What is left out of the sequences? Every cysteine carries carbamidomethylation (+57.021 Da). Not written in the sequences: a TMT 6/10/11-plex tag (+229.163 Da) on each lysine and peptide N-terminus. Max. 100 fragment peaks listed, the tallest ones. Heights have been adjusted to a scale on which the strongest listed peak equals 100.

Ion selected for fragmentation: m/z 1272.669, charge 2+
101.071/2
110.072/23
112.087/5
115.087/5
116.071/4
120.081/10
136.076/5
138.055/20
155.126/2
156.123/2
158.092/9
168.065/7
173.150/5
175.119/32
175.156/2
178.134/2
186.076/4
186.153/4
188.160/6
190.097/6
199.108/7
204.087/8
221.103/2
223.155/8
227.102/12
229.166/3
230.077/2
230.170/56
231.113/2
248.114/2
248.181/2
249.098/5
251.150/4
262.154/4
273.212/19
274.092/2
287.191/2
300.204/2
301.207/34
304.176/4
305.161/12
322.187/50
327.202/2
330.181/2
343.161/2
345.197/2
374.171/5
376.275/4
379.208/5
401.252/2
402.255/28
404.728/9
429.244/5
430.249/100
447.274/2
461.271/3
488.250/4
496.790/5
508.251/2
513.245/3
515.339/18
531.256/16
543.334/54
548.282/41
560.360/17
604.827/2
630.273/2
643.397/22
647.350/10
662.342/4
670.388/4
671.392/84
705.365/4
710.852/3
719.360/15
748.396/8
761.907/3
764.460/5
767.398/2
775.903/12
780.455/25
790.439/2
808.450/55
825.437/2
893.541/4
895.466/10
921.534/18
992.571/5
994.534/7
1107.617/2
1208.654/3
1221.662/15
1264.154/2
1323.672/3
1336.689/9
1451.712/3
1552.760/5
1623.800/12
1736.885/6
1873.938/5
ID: AELQHIATDDNLVFTVPEFR, 0.99
Formula: C112[13C]4H179N28[15N]O35
Monoisotopic mass: 2543.3223 Da
Explained intensity: 83%
Bonds covered: 18 of 19
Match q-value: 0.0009
Observed mass: 2543.323 Da
Order not shown by the fragments: P17-E18
Peak annotations: 430.249 b2; 671.392 b4; 230.170 whole tag; 808.450 b5; 543.334 b3; 322.187 y2; 548.282 y4; 301.207 b1; 175.119 y1; 402.255 a2; 780.455 a5; 110.072 imm. H; 643.397 a4; 273.212 a1; 515.339 a3; 921.534 b6; 531.256 y4-NH3; 1221.662 y10; 719.360 b11²⁺; 1623.800 y14; 305.161 y2-NH3; 227.102 PE internal; 775.903 b12²⁺; 120.081 imm. F; 895.466 y7; 647.350 y5; 1336.689 y11; 158.092 y1-NH3; 223.155 HI-CO internal; 748.396 y6; 994.534 y8; 199.108 PE-CO internal; 1736.885 y15; 1873.938 y16; 992.571 b7; 112.087 imm. R-NH3; 379.208 LQH internal; 1552.760 y13; 374.171 PEF internal; 893.541 a6; 251.150 HI internal; 662.342 b10²⁺; 304.176 y2-H2O; 710.852 b11-NH3²⁺; 1451.712 y12; 1323.672 b10; 1208.654 b9; 1107.617 y9; 1264.154 prec-NH3²⁺; 343.161 DNL internal; 327.202 NLV internal; 230.077 DN internal; 508.251 ELQH internal; 825.437 b13²⁺; 101.071 imm. Q; 790.439 b5-H2O

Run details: Species: Homo sapiens. Sample conditions: run type: fraction series; material: corneal stroma tissue (surgical lenticule); clinical group: myopia; tmt channels: low myopia (3 pools) and high myopia (3 pools); fraction: fraction 5. The digestion used trypsin. Recorded with HCD fragmentation (instrument: Q Exactive).